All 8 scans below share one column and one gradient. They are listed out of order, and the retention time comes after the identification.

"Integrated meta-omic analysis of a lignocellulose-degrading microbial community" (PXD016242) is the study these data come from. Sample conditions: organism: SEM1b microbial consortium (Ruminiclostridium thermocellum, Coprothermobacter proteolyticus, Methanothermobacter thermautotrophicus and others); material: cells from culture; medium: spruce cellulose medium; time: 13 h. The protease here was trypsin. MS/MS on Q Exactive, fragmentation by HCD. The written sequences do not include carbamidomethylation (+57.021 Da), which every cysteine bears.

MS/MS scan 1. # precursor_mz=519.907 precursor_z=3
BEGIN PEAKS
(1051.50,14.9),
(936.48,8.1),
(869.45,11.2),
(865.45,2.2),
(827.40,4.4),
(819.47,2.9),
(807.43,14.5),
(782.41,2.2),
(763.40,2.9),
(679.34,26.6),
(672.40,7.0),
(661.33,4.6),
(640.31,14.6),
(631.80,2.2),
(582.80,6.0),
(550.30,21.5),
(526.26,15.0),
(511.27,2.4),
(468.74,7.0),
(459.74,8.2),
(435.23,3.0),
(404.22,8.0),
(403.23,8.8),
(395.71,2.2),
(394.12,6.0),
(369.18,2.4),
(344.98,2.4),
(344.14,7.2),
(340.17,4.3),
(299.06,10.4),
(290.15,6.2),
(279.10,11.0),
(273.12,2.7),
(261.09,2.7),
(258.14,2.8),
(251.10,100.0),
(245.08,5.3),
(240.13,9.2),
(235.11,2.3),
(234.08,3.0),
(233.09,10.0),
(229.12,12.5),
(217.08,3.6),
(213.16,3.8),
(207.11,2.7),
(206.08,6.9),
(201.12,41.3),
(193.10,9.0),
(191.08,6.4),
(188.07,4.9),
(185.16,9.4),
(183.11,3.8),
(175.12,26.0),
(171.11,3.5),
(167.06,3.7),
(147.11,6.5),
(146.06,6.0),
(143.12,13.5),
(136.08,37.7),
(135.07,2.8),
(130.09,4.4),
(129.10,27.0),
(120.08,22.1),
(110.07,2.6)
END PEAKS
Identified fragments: y1 175.12; y2 290.15; y3 403.23; y4 550.30; y5 679.34; y6 807.43; y6^2 404.22; y7 936.48; y7^2 468.74; y8 1051.50; y8^2 526.26; y9^2 582.80; y10^2 640.31; b2 279.10; b3 394.12; y2-NH3 273.12; y5-H2O 661.33; y6-NH3^2 395.71; y7-H2O^2 459.74; y10-NH3^2 631.80; b2-H2O 261.09; a2 251.10; int(DI-CO) 201.12; int(DE-CO) 217.08; int(DI) 229.12; int(EK-H2O) 240.13; int(DE) 245.08; int(EK) 258.14; int(DID) 344.14; immonium F 120.08; immonium Y 136.08
Matches:
1) DYDIDEKEFLDR 99%
Retention time: 24.3 min

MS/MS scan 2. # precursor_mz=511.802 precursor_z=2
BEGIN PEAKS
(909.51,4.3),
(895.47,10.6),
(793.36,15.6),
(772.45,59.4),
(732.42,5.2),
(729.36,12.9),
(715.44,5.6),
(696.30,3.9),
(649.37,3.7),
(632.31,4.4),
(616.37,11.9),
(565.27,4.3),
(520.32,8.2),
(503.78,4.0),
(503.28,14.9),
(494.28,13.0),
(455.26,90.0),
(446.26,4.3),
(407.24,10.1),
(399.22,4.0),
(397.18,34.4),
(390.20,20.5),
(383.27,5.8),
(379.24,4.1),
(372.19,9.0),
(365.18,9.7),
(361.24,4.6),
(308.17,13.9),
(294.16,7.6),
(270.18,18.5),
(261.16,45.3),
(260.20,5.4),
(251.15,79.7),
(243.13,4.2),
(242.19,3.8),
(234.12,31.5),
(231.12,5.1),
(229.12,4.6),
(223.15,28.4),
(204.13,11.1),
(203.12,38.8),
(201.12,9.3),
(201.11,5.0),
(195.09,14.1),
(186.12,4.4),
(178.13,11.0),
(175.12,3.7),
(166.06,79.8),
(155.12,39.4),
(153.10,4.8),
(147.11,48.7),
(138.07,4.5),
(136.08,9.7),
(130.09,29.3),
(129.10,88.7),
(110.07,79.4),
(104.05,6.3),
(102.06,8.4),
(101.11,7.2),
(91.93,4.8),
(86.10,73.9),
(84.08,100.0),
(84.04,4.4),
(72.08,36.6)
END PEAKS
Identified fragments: y1 147.11; y2 204.13; y3 261.16; y4 390.20; y5 503.28; y6 616.37; y7 715.44; y8 772.45; y9 909.51; y9^2 455.26; b2 251.15; b3 308.17; b4 407.24; b5 520.32; y1-H2O 129.10; y1-NH3 130.09; y2-H2O 186.12; y4-H2O 372.19; y9-H2O^2 446.26; a2 223.15; a4 379.24; int(HG) 195.09; int(IE) 243.13; int(GVI) 270.18; int(HGV) 294.16; int(GVII) 383.27; immonium V 72.08; immonium E-H2O 84.04; immonium K-NH3 84.08; immonium L/I 86.10; immonium K 101.11; immonium E 102.06; immonium H 110.07
Matches:
1) IHGVIIEGGK 99%
Retention time: 12.8 min

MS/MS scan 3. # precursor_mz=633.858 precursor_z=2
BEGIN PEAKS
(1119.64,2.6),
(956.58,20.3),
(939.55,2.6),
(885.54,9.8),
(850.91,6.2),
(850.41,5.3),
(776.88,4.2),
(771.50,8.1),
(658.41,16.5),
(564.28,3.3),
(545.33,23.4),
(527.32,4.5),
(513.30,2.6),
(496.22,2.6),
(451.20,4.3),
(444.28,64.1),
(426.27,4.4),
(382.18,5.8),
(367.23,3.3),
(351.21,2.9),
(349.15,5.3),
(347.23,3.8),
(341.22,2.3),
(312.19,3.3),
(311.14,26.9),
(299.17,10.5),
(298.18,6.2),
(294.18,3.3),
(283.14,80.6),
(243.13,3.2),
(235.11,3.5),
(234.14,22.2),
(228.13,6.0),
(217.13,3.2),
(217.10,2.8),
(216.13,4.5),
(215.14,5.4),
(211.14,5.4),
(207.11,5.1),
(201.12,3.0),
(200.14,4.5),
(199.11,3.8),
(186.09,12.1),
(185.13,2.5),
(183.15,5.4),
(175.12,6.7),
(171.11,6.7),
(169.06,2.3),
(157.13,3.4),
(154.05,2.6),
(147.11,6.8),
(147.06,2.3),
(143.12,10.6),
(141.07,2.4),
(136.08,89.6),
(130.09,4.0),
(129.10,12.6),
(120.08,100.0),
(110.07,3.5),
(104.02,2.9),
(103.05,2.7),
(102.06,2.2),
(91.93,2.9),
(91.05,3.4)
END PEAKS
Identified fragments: y1 147.11; y2 234.14; y3 347.23; y4 444.28; y5 545.33; y6 658.41; y7 771.50; y8 885.54; y9 956.58; y10 1119.64; b2 311.14; b3 382.18; b4 496.22; y1-H2O 129.10; y1-NH3 130.09; y2-H2O 216.13; y4-H2O 426.27; y5-H2O 527.32; y9-NH3 939.55; a2 283.14; int(TP-CO) 171.11; int(PL-CO) 183.15; int(AN) 186.09; int(TP) 199.11; int(NL-CO) 200.14; int(LS) 201.12; int(YA-CO) 207.11; int(PL) 211.14; int(IT) 215.14; int(NL) 228.13; int(YA) 235.11; int(ITP-H2O) 294.18; int(PLS) 298.18; int(ANL) 299.17; int(ITP) 312.19; int(NLI) 341.22; int(YAN) 349.15; immonium F 120.08; immonium Y 136.08
Matches:
1) FYANLITPLSK 99%
Retention time: 32.4 min

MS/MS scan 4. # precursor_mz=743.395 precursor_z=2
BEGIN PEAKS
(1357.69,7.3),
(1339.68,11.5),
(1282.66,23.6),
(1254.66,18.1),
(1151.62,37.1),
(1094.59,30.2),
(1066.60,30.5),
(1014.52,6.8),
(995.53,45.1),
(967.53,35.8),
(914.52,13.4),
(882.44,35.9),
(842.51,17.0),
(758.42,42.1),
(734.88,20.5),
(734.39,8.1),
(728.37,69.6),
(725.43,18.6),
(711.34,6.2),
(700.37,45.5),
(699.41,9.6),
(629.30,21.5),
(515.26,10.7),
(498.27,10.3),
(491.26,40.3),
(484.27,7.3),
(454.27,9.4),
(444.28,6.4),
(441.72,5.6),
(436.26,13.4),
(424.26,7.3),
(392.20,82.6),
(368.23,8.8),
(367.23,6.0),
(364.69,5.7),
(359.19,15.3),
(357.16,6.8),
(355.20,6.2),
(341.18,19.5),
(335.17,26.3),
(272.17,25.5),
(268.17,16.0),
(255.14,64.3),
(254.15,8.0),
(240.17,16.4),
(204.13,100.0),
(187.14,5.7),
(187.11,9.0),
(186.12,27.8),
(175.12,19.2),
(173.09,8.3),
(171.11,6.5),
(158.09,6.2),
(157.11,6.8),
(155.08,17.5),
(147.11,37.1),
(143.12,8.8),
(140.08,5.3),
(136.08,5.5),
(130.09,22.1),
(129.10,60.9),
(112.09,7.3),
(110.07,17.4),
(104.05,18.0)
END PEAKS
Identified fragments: y1 147.11; y2 204.13; y3 335.17; y4 392.20; y5 491.26; y8 758.42; b5 515.26; b6 629.30; b7 728.37; b7^2 364.69; b9 882.44; b9^2 441.72; b10 995.53; b10^2 498.27; b11 1094.59; b12 1151.62; b13 1282.66; b14 1339.68; y1-H2O 129.10; y1-NH3 130.09; y2-H2O 186.12; y2-NH3 187.11; b7-NH3 711.34; a7 700.37; a10 967.53; a11 1066.60; a13 1254.66; prec-H2O^2 734.39; prec-NH3^2 734.88; int(GI-CO) 143.12; int(PG) 155.08; int(GI) 171.11; int(VPG) 254.15; int(PGI) 268.17; int(VPGI) 367.23; int(PGIVG) 424.26; immonium M 104.05; immonium R-NH3 112.09
Matches:
1) RAGTENVPGIVGMGK 99%
Retention time: 15.5 min

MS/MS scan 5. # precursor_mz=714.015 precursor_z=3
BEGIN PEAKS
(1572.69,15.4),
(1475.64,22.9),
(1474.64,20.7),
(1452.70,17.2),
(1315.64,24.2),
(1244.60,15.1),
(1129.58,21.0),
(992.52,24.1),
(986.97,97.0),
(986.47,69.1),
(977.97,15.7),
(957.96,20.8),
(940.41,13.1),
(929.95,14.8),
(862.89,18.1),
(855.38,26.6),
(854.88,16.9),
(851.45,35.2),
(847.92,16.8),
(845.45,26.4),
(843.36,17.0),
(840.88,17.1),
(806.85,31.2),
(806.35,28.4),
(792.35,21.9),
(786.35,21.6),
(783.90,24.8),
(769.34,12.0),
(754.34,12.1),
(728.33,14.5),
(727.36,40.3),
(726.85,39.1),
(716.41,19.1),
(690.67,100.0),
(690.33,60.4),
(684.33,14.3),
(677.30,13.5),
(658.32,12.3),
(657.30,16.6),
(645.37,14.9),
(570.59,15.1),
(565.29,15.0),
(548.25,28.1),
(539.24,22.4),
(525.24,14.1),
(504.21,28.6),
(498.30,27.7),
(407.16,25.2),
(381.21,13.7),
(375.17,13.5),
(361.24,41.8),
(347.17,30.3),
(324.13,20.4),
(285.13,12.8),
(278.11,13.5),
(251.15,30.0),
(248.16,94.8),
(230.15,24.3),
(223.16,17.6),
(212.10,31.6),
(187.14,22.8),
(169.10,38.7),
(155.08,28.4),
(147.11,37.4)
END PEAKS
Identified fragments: y1 147.11; y2 248.16; y3 361.24; y4 498.30; y5 645.37; y6 716.41; y7 845.45; y8 992.52; y9 1129.58; y9^2 565.29; y10 1244.60; y11 1315.64; y11^2 658.32; y12 1452.70; y12^2 726.85; y14^2 847.92; y16^2 957.96; y17^2 986.47; y18^3 690.33; b2 169.10; y2-H2O 230.15; int(PGG) 212.10; int(GGY) 278.11; int(HAD) 324.13; int(PGGY) 375.17; int(GGYE) 407.16; int(PGGYE) 504.21; y18^3 13C 690.67; y12^2 13C 727.36; y17^2 13C 986.97
Matches:
1) APGGYEIHADHFEAFHITK 99%
Retention time: 18.6 min

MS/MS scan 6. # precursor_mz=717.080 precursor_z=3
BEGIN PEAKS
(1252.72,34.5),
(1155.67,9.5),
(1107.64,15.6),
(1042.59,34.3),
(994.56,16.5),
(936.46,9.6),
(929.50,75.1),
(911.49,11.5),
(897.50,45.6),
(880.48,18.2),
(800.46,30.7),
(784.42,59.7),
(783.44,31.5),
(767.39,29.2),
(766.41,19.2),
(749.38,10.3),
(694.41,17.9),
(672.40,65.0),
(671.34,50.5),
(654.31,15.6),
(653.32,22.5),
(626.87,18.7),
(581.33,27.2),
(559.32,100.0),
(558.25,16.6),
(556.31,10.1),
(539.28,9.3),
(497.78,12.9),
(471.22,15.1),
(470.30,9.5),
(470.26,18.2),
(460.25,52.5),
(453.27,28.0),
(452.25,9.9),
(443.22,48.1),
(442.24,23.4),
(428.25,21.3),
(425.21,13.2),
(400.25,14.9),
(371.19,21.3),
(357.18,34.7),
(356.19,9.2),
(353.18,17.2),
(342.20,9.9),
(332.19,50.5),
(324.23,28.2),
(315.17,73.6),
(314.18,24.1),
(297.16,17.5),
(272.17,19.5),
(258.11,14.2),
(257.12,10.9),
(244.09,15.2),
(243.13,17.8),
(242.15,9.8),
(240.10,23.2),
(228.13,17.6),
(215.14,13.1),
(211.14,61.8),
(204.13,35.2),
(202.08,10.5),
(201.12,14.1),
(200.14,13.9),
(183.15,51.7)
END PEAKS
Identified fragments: y2 204.13; y3 332.19; y4 460.25; y5 559.32; y6 672.40; y7 800.46; y8 929.50; y9 1042.59; y10 1155.67; y11 1252.72; y11^2 626.87; b2 201.12; b3 315.17; b4 428.25; b5 556.31; b6 671.34; b7 784.42; b8 897.50; b9 994.56; b10 1107.64; y3-H2O 314.18; y4-H2O 442.24; y4-NH3 443.22; y7-NH3 783.44; y8-H2O 911.49; b3-H2O 297.16; b5-NH3 539.28; b6-H2O 653.32; b6-NH3 654.31; b7-H2O 766.41; b7-NH3 767.39; b8-NH3 880.48; a4 400.25; int(LP-CO) 183.15; int(NI-CO) 200.14; int(SN) 202.08; int(LP) 211.14; int(LE-CO) 215.14; int(NI) 228.13; int(EQ-H2O) 240.10; int(IQ) 242.15; int(LE) 243.13; int(QD) 244.09; int(QQ) 257.12; int(EQ) 258.11; int(ILP) 324.23; int(DIL) 342.20; int(LEQ-H2O) 353.18; int(NIQ) 356.19; int(IQD) 357.18; int(LEQ) 371.19; int(PLLE) 453.27; int(IQDI) 470.26; int(NIQD) 471.22; int(PLLEQ) 581.33; int(PLLEQI) 694.41
Matches:
1) ISNIQDILPLLEQIVQQGK 99%
Retention time: 69.2 min

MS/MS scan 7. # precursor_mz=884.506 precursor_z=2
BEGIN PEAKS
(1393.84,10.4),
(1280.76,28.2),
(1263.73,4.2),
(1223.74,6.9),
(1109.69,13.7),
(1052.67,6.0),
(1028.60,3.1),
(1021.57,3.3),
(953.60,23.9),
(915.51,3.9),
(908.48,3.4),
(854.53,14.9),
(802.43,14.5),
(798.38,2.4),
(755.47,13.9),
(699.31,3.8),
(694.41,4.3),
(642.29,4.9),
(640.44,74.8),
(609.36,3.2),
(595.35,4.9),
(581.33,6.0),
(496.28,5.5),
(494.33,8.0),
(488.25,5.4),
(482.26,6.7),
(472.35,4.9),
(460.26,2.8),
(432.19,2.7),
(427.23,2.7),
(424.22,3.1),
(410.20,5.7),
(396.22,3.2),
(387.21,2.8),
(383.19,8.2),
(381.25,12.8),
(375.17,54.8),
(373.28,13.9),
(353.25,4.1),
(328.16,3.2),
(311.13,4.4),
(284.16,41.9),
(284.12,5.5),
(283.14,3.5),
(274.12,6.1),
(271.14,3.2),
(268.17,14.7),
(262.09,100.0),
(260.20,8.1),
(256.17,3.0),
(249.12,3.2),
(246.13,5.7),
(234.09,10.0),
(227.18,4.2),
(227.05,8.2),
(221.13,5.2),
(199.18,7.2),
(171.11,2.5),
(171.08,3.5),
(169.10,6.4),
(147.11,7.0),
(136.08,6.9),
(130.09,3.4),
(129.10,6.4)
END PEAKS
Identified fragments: y1 147.11; y2 260.20; y3 373.28; y4 472.35; y6 640.44; y7 755.47; y8 854.53; y9 953.60; y10 1052.67; y11 1109.69; y12 1223.74; y13 1280.76; y14 1393.84; b2 262.09; b3 375.17; b4 488.25; y1-H2O 129.10; y1-NH3 130.09; y13-NH3 1263.73; b6-NH3 642.29; b7-NH3 699.31; b8-NH3 798.38; a2 234.09; a4 460.26; int(PA) 169.10; int(IG) 171.11; int(II-CO) 199.18; int(II) 227.18; int(CI-CO) 246.13; int(GVV) 256.17; int(PAV) 268.17; int(NGV) 271.14; int(CI) 274.12; int(DPA) 284.12; int(GNGV) 328.16; int(PAVL) 381.25; int(VDPA) 383.19; int(CII) 387.21; int(PAVLL) 494.33
Matches:
1) TCIIGNGVVVDPAVLLK 99%
Retention time: 45.9 min

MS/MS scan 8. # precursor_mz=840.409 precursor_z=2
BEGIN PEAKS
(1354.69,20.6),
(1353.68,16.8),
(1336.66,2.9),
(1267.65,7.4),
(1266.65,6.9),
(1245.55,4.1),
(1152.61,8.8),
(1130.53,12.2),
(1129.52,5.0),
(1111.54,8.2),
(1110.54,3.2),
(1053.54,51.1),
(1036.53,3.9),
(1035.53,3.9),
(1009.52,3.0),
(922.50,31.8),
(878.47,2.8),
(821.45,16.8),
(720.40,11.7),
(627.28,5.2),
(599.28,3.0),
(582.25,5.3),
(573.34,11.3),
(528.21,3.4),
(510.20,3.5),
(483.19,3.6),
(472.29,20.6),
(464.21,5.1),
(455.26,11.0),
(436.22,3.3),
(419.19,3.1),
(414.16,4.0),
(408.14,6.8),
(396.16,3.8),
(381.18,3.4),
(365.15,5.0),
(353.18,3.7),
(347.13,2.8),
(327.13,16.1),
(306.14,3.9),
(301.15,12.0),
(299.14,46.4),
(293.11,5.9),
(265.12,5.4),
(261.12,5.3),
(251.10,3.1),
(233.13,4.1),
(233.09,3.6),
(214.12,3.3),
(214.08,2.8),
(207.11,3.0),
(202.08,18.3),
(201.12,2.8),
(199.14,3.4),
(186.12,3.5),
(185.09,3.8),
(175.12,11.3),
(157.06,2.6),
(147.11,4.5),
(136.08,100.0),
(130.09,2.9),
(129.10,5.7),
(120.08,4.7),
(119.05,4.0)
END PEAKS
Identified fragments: y1 175.12; y4 472.29; y5 573.34; y6 720.40; y7 821.45; y8 922.50; y9 1053.54; y10 1152.61; y11 1266.65; y12 1353.68; b2 327.13; b3 414.16; b4 528.21; b5 627.28; y4-NH3 455.26; y9-H2O 1035.53; y12-NH3 1336.66; b3-H2O 396.16; b4-H2O 510.20; a2 299.14; a5 599.28; int(PS) 185.09; int(NV-CO) 186.12; int(SL) 201.12; int(SN) 202.08; int(NV) 214.12; int(YS-H2O) 233.09; int(YS) 251.10; int(SNV) 301.15; int(YSN-H2O) 347.13; int(YSN) 365.15; int(YSNV) 464.21; immonium F 120.08; immonium Y 136.08; y9-H2O 13C 1036.53; y11 13C 1267.65; y12 13C 1354.69
Matches:
1) YYSNVMTTFTPSLR 99%
Retention time: 33.1 min